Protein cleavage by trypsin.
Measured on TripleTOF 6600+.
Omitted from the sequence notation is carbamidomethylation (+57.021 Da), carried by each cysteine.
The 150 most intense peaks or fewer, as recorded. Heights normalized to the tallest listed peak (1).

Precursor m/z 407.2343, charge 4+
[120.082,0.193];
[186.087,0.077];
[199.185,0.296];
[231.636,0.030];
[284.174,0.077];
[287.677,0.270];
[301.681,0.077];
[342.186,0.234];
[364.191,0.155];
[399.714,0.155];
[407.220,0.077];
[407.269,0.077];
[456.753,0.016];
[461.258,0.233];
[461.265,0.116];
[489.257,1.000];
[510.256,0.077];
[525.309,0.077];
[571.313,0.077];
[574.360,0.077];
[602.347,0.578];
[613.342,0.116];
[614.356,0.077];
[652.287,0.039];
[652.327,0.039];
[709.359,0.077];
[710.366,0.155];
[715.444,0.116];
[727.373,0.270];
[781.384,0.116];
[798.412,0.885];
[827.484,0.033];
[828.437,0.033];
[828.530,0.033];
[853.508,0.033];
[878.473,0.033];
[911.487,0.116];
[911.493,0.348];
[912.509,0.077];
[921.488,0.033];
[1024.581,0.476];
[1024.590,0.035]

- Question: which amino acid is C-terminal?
  K = lysine.

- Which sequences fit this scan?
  {"GRQFIIIANDITHK": "99%"}

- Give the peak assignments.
  284.174 = y2 | 613.342 = y5 | 727.373 = y6 | 364.191 = y6^2 | 798.412 = y7 | 399.714 = y7^2 | 911.493 = y8 | 1024.581 = y9 | 342.186 = b3 | 489.257 = b4 | 602.347 = b5 | 301.681 = b5^2 | 709.359 = y6-H2O | 781.384 = y7-NH3 | 461.265 = a4 | 186.087 = internal AN | 120.082 = immonium F

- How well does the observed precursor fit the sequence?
  +1.9 ppm, based on a calculated m/z of 407.2335.

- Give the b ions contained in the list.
  b3, b4 and b5.

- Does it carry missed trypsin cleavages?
  Missed cleavages: 1; C-terminal to R2.

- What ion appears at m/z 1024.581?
  The ion y9 accounts for m/z 1024.581: the last 9 residues (IIANDITHK), charge 1+.